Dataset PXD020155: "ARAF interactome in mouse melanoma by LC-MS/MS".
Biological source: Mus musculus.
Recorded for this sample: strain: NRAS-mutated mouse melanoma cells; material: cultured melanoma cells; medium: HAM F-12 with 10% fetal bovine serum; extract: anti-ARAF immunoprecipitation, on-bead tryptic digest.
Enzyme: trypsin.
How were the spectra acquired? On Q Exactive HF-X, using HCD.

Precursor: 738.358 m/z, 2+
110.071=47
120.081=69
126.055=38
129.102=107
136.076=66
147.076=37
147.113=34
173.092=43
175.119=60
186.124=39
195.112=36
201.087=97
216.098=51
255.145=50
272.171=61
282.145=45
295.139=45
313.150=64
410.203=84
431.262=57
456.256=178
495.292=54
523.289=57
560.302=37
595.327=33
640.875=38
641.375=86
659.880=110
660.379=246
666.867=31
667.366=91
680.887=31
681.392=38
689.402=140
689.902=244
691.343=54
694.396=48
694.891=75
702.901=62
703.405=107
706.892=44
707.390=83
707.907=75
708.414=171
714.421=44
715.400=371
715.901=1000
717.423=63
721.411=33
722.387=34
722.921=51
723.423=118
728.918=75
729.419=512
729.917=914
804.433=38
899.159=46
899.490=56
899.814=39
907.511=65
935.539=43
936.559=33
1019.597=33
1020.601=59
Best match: AELDNELMEGKVQ [65%]; else something unlisted [35%]
Precursor neutral mass: 1474.701 Da
Peaks accounted for: 201.087 b2 | 431.262 y4 | 691.343 y6 | 173.092 a2 | 804.433 y7 | 560.302 y5 | 147.076 y1